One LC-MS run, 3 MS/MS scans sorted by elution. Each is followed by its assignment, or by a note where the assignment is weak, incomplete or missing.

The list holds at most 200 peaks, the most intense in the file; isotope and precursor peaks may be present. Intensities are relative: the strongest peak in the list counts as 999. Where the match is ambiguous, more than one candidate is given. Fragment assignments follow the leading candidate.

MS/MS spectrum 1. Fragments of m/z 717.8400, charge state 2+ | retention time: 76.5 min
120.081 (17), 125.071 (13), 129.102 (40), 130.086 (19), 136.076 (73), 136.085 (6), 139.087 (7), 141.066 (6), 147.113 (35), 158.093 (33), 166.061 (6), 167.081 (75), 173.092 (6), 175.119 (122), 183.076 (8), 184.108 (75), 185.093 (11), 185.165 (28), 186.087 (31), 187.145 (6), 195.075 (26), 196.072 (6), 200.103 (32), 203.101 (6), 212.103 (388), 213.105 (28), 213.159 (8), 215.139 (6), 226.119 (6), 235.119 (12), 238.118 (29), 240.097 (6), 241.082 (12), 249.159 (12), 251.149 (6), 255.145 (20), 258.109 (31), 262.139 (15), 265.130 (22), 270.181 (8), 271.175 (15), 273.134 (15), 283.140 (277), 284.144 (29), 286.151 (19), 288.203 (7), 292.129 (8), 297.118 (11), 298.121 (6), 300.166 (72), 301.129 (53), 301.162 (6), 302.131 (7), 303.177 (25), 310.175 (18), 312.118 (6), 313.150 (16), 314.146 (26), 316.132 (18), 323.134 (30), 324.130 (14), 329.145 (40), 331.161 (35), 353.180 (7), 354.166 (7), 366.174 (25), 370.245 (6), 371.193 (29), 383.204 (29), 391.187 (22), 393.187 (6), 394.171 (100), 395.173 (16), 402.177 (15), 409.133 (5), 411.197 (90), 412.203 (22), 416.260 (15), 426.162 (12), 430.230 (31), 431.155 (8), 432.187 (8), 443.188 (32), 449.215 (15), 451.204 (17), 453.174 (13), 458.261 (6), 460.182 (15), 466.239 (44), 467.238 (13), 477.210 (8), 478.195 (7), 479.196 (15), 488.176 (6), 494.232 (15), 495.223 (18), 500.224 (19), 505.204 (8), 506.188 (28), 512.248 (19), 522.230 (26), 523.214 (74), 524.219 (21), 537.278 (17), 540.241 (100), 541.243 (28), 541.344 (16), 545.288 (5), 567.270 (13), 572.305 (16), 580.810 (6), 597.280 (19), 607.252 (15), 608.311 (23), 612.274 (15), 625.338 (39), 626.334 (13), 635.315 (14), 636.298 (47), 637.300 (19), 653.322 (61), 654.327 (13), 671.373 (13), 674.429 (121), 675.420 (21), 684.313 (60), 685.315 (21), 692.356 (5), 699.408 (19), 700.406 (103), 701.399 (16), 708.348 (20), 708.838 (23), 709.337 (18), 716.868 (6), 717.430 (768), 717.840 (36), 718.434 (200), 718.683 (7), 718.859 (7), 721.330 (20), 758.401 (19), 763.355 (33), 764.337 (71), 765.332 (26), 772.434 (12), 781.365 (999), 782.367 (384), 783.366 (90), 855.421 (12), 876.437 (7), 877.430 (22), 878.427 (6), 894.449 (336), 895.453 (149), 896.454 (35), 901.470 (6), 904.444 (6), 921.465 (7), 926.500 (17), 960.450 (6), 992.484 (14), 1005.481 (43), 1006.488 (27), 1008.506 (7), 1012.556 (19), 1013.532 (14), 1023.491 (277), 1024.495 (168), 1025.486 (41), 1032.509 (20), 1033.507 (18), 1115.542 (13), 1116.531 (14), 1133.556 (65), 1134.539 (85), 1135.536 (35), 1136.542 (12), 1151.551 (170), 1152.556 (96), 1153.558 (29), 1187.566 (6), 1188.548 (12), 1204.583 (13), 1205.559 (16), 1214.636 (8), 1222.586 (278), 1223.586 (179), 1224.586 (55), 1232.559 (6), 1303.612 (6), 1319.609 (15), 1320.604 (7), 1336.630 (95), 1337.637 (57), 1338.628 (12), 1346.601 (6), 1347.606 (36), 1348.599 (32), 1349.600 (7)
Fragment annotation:
* 781.365 = y6+
* 212.103 = b2+
* 782.367 = y6+ M+1
* 894.449 = y7+
* 1222.586 = y10+
* 1023.491 = y8+
* 283.140 = b3+
* 1223.586 = y10+ M+1
* 1151.551 = y9+
* 1024.495 = y8+ M+1
* 895.453 = y7+ M+1
* 175.119 = y1+
* 394.171 = b4-NH3+
* 540.241 = b5+
* 1152.556 = y9+ M+1
* 1336.630 = y11+
* 411.197 = b4+
* 783.366 = y6+ M+2
* 167.081 = internal PS-H2O
* 184.108 = a2+
* 523.214 = b5-NH3+
* 136.076 = imm. Y
* 764.337 = y6-NH3+
* 653.322 = b6+
* 684.313 = y5+
* 1337.637 = y11+ M+1
* 1224.586 = y10+ M+2
* 636.298 = b6-NH3+
* 466.239 = y3+
* 1005.481 = y8-H2O+
* 329.145 = internal AQE
* 896.454 = y7+ M+2
* 763.355 = y6-H2O+
* 158.093 = y1-NH3+
* 443.188 = internal NAQE
* 200.103 = internal AQ
* 186.087 = internal NA
* 258.109 = internal QE
* 371.193 = internal QEL
* 1153.558 = y9+ M+2
* 383.204 = a4+
* 284.144 = b3+ M+1
* 213.105 = b2+ M+1
* 541.243 = b5+ M+1
* 1006.488 = y8-H2O+ M+1
* 522.230 = b5-H2O+
* 195.075 = b2-NH3+
* 314.146 = internal NAQ
* 303.177 = y2+
* 708.838 = prec-NH3++
* 877.430 = y7-NH3+
* 265.130 = b3-H2O+
* 391.187 = y6++
* 412.203 = b4+ M+1
* 685.315 = y5+ M+1
* 524.219 = b5-NH3+ M+1
* 255.145 = a3+
* 512.248 = y8++
* 597.280 = y4+
* 286.151 = y2-NH3+
* 637.300 = b6-NH3+ M+1
* 709.337 = prec-NH3++ M+1
* 316.132 = internal PSM
* 1205.559 = y10-NH3+
* 395.173 = b4-NH3+ M+1
* 607.252 = internal PSMYQ
* 449.215 = y3-NH3+
* 1319.609 = y11-NH3+
* 479.196 = internal PSMY
* 635.315 = b6-H2O+
* 654.327 = b6+ M+1
* 567.270 = y9-H2O++
* 467.238 = y3+ M+1
* 1204.583 = y10-H2O+
* 185.093 = internal PS
* 292.129 = internal YQ
* 353.180 = internal QEL-H2O
* 1320.604 = y11-NH3+ M+1
* 876.437 = y7-H2O+
* 298.121 = internal PSM-H2O
* 393.187 = b4-H2O+
* 240.097 = internal QE-H2O
* 878.427 = y7-NH3+ M+1
Possible sequences: {"PNAQELPSMYQR picked at isotope +1": "90%"}
Elemental formula: C61H96N18O20S | Monoisotopic mass: 1432.6769 Da | Protein's organism: Homo sapiens | Neutral mass: 1433.665 Da (M+1 peak)

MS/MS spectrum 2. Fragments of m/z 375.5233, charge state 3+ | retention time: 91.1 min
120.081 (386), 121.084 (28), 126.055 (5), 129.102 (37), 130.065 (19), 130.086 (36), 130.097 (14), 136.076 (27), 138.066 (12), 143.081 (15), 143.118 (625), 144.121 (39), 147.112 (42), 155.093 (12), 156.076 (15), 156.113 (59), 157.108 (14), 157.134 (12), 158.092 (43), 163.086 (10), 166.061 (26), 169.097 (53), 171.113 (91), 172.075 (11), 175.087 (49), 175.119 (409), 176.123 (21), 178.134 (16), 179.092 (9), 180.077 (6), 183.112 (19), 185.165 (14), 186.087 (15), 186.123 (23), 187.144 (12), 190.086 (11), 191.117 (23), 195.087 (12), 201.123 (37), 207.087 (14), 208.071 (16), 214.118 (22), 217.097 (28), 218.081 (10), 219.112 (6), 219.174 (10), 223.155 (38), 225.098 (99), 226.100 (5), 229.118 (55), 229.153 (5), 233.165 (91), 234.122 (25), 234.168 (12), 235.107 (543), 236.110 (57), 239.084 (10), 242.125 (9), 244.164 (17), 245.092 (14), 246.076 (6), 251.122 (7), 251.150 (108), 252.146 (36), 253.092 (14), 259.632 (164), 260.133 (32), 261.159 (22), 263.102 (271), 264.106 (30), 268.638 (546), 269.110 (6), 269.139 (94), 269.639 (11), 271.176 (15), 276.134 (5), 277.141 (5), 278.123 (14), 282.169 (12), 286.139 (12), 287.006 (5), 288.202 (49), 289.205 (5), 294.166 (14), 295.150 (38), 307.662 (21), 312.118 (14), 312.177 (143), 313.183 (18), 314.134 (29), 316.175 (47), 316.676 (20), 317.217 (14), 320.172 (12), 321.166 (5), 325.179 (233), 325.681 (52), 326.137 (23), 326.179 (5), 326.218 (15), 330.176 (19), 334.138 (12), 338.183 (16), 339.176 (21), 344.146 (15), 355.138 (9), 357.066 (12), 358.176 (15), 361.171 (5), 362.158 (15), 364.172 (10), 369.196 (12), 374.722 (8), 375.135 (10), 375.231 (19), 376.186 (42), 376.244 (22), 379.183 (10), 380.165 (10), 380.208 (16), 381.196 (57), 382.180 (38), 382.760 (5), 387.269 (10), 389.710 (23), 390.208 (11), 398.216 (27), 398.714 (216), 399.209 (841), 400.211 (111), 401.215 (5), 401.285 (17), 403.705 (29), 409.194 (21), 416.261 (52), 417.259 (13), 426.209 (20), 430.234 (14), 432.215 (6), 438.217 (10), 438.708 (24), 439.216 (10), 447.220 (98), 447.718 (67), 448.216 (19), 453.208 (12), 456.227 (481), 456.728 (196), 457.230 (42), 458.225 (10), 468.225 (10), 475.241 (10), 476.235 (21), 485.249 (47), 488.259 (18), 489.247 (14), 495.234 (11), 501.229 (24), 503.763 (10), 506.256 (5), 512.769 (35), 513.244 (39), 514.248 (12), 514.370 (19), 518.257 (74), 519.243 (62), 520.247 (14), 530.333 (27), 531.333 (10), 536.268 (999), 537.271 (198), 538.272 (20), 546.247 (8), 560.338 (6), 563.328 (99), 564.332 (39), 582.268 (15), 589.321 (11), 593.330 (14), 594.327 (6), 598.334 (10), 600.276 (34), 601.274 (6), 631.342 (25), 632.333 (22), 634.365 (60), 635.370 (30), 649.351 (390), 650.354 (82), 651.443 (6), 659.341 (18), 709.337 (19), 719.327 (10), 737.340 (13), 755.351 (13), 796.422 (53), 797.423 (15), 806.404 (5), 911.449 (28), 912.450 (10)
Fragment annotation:
* 536.268 = y4+
* 399.209 = y3+
* 268.638 = y4++
* 235.107 = internal DF-CO
* 456.227 = y7++
* 175.119 = y1+
* 649.351 = y5+
* 120.081 = imm. F
* 263.102 = internal DF
* 325.179 = y5++
* 398.714 = y6++
* 537.271 = y4+ M+1
* 456.728 = y7++ M+1
* 259.632 = y4-H2O++
* 312.177 = y2+
* 400.211 = y3+ M+1
* 251.150 = internal LH
* 225.098 = internal HS
* 447.220 = y7-H2O++
* 269.139 = y4++ M+1
* 233.165 = internal FL-CO
* 650.354 = y5+ M+1
* 518.257 = y4-H2O+
* 447.718 = y7-H2O++ M+1
* 519.243 = y4-NH3+
* 381.196 = y3-H2O+
* 236.110 = internal DF-CO M+1
* 229.118 = internal LD
* 796.422 = y6+
* 325.681 = y5++ M+1
* 316.175 = y5-H2O++
* 485.249 = internal FLHS
* 158.092 = y1-NH3+
* 457.230 = y7++ M+2
* 376.186 = internal LDF
* 513.244 = internal DFLH
* 223.155 = internal LH-CO
* 295.150 = y2-NH3+
* 382.180 = y3-NH3+
* 201.123 = internal LD-CO
* 512.769 = y8++
* 260.133 = y4-H2O++ M+1
* 264.106 = internal DF M+1
* 911.449 = y7+
* 121.084 = imm. F M+1
* 398.216 = internal FLH
* 631.342 = y5-H2O+
* 186.123 = a2+
* 389.710 = y6-H2O++
* 261.159 = internal FL
* 214.118 = b2+
* 176.123 = y1+ M+1
* 316.676 = y5-H2O++ M+1
* 538.272 = y4+ M+2
* 448.216 = y7-H2O++ M+2
* 313.183 = y2+ M+1
* 338.183 = internal LHS
* 362.158 = internal HSH
* 344.146 = internal HSH-H2O
* 797.423 = y6+ M+1
* 294.166 = y2-H2O+
* 157.108 = y1-H2O+
* 520.247 = y4-NH3+ M+1
* 207.087 = internal HS-H2O
* 320.172 = internal LHS-H2O
* 514.248 = internal DFLH M+1
* 234.168 = internal FL-CO M+1
* 390.208 = y6-H2O++ M+1
* 269.639 = y4++ M+2
* 912.450 = y7+ M+1
* 475.241 = internal LHSH
* 503.763 = y8-H2O++
* 326.179 = y5++ M+2
* 401.215 = y3+ M+2
* 226.100 = internal HS M+1
Possible sequences: {"(carb)-GLDFLHSHR": "99%"}
Elemental formula: C49H73N17O14 | Monoisotopic mass: 1123.5523 Da | Protein's organism: Homo sapiens | Neutral mass: 1123.548 Da

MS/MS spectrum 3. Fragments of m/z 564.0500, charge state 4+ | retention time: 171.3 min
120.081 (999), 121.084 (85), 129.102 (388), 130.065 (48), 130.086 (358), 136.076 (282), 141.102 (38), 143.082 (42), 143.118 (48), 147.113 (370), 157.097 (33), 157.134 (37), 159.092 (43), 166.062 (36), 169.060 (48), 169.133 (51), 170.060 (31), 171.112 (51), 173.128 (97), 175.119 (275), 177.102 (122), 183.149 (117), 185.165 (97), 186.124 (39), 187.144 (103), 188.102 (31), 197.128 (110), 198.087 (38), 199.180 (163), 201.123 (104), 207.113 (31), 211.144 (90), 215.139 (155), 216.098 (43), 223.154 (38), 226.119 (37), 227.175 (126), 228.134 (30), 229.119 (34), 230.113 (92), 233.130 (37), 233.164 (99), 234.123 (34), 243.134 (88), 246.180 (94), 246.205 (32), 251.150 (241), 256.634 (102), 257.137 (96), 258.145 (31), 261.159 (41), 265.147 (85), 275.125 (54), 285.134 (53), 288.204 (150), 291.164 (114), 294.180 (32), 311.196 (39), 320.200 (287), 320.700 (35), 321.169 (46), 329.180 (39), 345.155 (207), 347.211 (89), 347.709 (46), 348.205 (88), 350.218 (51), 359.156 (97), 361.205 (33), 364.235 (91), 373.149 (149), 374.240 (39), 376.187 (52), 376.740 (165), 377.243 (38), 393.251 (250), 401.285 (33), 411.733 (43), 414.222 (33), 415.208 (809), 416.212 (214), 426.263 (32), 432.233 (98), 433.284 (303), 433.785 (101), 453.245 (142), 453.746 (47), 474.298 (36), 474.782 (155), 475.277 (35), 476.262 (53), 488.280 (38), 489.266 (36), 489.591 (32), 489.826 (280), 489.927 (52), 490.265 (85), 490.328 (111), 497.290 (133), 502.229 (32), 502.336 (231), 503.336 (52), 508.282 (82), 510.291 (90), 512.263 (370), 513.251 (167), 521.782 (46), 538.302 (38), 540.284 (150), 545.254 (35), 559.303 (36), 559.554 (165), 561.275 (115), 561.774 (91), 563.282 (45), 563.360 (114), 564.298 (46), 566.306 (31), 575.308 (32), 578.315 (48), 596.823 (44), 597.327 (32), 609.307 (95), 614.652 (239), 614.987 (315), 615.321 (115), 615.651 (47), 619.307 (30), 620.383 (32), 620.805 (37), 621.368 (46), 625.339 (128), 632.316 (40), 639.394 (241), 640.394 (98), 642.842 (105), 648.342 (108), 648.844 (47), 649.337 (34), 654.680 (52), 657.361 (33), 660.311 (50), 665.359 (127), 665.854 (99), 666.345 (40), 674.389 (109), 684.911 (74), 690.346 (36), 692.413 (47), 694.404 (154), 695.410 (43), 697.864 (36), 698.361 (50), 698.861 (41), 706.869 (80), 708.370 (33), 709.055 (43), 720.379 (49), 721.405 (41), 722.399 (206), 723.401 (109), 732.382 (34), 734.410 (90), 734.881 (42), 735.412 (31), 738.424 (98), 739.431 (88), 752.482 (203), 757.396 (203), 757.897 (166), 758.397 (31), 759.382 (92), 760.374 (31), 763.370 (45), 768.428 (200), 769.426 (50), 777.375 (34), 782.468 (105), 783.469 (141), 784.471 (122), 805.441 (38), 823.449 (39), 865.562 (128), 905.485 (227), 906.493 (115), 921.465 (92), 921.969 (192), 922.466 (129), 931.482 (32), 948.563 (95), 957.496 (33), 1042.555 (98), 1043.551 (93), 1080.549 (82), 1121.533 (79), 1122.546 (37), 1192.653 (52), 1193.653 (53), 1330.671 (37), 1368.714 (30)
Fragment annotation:
* 120.081 = imm. F
* 415.208 = b3-NH3+
* 129.102 = y1-H2O+
* 147.113 = y1+
* 512.263 = b4-NH3+
* 130.086 = y1-NH3+
* 393.251 = y3+
* 251.150 = internal IH
* 905.485 = y7+
* 416.212 = b3-NH3+ M+1
* 722.399 = b6-NH3+
* 757.396 = y12++
* 768.428 = y6+
* 921.969 = b15-NH3++
* 757.897 = y12++ M+1
* 559.554 = prec-NH3++++
* 215.139 = internal IT
* 540.284 = b9-H2O++
* 453.245 = y7++
* 922.466 = b15-NH3++ M+1
* 665.359 = b11-H2O++
* 183.149 = internal PI-CO
* 906.493 = y7+ M+1
* 197.128 = y3++
* 723.401 = b6-NH3+ M+1
* 642.842 = y10++
* 201.123 = internal LD-CO
* 187.144 = internal IT-CO
* 256.634 = b4-NH3++
* 233.164 = internal FL-CO
* 1042.555 = y8+
* 432.233 = b3+
* 359.156 = internal TQE
* 257.137 = internal HF-CO
* 609.307 = b5-NH3+
* 246.180 = y2+
* 1043.551 = y8+ M+1
* 230.113 = internal TQ
* 921.465 = b15-H2O++
* 211.144 = internal PI
* 243.134 = internal EI
* 490.265 = y4-H2O+
* 121.084 = imm. F M+1
* 265.147 = b4++
* 1080.549 = b9-NH3+
* 508.282 = y4+
* 706.869 = y11++
* 275.125 = internal HH
* 1193.653 = b10-NH3+
* 285.134 = internal HF
* 476.262 = b8-NH3++
* 376.187 = internal FLD
* 1192.653 = b10-H2O+
* 698.361 = y11-NH3++
* 769.426 = y6+ M+1
* 578.315 = y9++
* 453.746 = y7++ M+1
* 621.368 = y5+
* 521.782 = y8++
* 596.823 = b10-H2O++
* 411.733 = b7-H2O++
* 721.405 = b6-H2O+
* 261.159 = internal FL
* 698.861 = y11-NH3++ M+1
* 666.345 = internal PPITQE
* 823.449 = b7-NH3+
* 223.154 = internal IH-CO
* 1330.671 = b11-NH3+
* 559.303 = prec-H2O++++
* 697.864 = y11-H2O++
* 229.119 = internal LD
* 414.222 = b3-H2O+
* 361.205 = b6-H2O++
* 597.327 = b10-H2O++ M+1
* 575.308 = y14+++
* 758.397 = y12++ M+2
Possible sequences: {"QFRPPITQEIHHFLDFVK picked at isotope +1": "65%", "Q(deam)FRPPITQEIHHFLDFVK": "20%"}
A deamidated peptide is hard to tell from a heavier isotope of the unmodified one.
Protein's organism: Homo sapiens | Neutral mass: 2252.171 Da (M+1 peak)

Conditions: The biological source of the sample is Homo sapiens. Sample details: run type: fraction series; strain: HEK293; material: cells; dose: 250 µg peptide; fraction: 06. The peptides come from proteins digested with trypsin. Method used for fragmentation: HCD.